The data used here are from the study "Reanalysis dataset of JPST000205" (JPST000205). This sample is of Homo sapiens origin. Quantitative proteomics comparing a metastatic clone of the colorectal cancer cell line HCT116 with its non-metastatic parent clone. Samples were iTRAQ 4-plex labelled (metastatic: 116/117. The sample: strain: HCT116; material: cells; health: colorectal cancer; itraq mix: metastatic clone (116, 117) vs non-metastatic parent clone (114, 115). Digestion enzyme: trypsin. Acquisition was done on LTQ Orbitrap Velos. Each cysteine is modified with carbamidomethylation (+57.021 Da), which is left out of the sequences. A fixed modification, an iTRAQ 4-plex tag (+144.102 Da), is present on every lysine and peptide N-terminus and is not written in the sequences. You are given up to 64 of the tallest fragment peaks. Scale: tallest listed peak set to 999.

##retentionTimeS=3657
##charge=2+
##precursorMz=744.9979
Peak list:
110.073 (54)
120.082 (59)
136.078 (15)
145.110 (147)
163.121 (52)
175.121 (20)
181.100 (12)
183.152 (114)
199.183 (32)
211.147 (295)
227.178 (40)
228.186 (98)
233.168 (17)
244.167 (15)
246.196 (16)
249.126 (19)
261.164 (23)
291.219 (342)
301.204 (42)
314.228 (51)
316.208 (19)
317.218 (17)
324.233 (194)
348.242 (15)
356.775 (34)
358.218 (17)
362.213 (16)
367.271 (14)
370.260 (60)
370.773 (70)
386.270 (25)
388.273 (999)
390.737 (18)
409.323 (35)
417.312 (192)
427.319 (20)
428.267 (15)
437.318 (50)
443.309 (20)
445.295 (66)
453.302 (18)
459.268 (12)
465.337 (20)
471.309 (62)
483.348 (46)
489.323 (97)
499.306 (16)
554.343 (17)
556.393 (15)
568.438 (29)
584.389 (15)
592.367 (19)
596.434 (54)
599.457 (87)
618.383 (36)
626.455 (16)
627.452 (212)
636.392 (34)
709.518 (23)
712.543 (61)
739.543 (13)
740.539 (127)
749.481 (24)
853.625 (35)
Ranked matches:
* KPLIIFTPK (confidence 99%)
Modified residues: only the fixed ones
Elemental formula: C65[13C]9H125N14[15N]3O14
Theoretical neutral mass: 1487.9805 Da
Precursor error: +0.5 ppm
Bond coverage: 7 of 8
Annotated peaks: 388.273 y2, 291.219 y1, 211.147 int PL, 627.452 b3, 324.233 int PLI, 417.312 b1, 145.110 whole tag, 740.539 b4, 183.152 int PL-CO, 489.323 y3, 599.457 a3, 370.773 b4(2+), 471.309 y3-H2O, 712.543 a4, 370.260 y2-H2O, 120.082 imm F, 437.318 int PLII, 227.178 int LI, 618.383 y4-H2O, 853.625 b5, 636.392 y4, 199.183 int LI-CO, 749.481 y5, 261.164 int IF, 427.319 b5(2+), 249.126 int FT, 233.168 int IF-CO, 362.213 int IFT, 584.389 int PLIIF, 459.268 int IFTP